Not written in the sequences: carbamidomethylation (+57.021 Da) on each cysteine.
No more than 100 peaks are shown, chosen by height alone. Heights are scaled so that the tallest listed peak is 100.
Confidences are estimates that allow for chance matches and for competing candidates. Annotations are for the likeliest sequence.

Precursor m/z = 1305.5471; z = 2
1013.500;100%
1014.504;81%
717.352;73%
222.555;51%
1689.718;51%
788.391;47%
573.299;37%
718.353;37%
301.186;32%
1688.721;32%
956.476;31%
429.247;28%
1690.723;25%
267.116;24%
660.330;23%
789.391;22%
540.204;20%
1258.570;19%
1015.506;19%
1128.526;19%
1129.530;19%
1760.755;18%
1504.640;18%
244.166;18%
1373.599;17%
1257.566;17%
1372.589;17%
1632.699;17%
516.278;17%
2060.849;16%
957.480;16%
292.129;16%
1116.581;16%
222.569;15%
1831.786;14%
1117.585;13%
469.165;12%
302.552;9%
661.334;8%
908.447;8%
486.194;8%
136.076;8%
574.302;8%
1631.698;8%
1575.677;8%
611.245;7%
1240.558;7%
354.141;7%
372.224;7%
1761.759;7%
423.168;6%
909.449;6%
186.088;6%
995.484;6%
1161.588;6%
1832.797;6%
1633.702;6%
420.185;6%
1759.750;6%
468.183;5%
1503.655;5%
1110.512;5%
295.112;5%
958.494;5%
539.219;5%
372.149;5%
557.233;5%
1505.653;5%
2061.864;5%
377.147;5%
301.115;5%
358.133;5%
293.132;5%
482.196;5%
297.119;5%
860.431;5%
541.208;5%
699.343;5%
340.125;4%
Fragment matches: 244.17: y2+ +PK | 301.19: y3+ +G | 372.22: y4+ +A | 429.25: y5+ +G | 516.28: y6+ +S | 573.30: y7+ +G | 660.33: y8+ +S | 717.35: y9+ +G | 788.39: y10+ +A | 956.48: y12+ +PA | 1013.50: y13+ +G | 1128.53: y14+ +D | 1257.57: y15+ +E | 1372.59: y16+ +D | 1503.66: y17+ +M | 1631.70: y19+ +GA | 1688.72: y20+ +G | 1759.75: y21+ +A | 295.11: b2+ +MY | 423.17: b3+ +Q | 699.34: y9-H2O+ | 995.48: y13-H2O+ | 1110.51: y14-H2O+ | 1240.56: y15-NH3+ | 267.12: a2+ | 186.09: internal QG | 292.13: internal YQ | 301.12: internal AGGD | 420.19: internal YQGA | 136.08: immonium Y | 293.13: internal YQ isotope | 574.30: y7+ isotope | 661.33: y8+ isotope | 718.35: y9+ isotope | 789.39: y10+ isotope | 957.48: y12+ isotope | 1014.50: y13+ isotope | 1015.51: y13+ 2nd isotope | 1129.53: y14+ isotope | 1258.57: y15+ isotope | 1373.60: y16+ isotope | 1689.72: y20+ isotope | 1690.72: y20+ 2nd isotope
Peptide: MYQGAGGDAAGGAMDEDGPAAGSGSGAGPK (prob. 99%)
Molecular formula: C104H160N32O43S2
Intensity explained: 72%
Residues the ladder does not order: M1-Y2, G4-A9, G12-A13, P19-A20, P29-K30

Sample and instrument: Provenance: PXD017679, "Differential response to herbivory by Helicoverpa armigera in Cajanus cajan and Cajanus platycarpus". Sample origin: Cajanus cajan. Conditions of this sample: material: leaf. Proteolysis was carried out with trypsin. Spectra from Q Exactive HF.